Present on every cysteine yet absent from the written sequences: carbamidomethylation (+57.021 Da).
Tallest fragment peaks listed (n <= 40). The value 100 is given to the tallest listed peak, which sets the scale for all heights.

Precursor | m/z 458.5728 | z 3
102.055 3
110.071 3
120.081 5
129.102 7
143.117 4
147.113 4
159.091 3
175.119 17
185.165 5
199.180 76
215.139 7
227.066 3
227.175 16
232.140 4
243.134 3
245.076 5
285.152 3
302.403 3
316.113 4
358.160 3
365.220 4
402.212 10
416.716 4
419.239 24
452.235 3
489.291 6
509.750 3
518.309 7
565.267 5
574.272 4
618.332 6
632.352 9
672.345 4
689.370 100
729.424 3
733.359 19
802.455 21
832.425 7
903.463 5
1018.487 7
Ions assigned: y1 +R = 175.12, y3 +WK = 489.29, y4 +E = 618.33, y5 +D = 733.36, y6 +V = 832.43, y6²⁺ = 416.72, y7 +A = 903.46, y7²⁺ = 452.24, y8 +D = 1018.49, y8²⁺ = 509.75, y9²⁺ +E = 574.27, b2 +IL = 227.18, y9-H2O²⁺ = 565.27, a2 = 199.18, internal-LE-CO = 215.14, internal-ED-H2O = 227.07, internal-LE = 243.13, internal-ED = 245.08, internal-EDA = 316.11, internal-LED = 358.16, Imm-E = 102.06, Imm-W = 159.09
Ranking:
1) ILEDAVDEWKR (99%)
Chemical formula: C61H96N16O20 | Error: -1.5 ppm | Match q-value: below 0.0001 | Organism: Mus musculus | Precursor neutral mass: 1372.697 Da | Order not shown by the fragments: W9-K10

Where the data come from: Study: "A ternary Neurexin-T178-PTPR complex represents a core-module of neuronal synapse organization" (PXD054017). Species in the dataset: Mus musculus and Rattus norvegicus. Experimental condition: material: brain membrane fraction; treatment: none (input membranes); method: Q Exactive HF-X, HCD top25. Protease used: trypsin. Peptide fragmentation: HCD.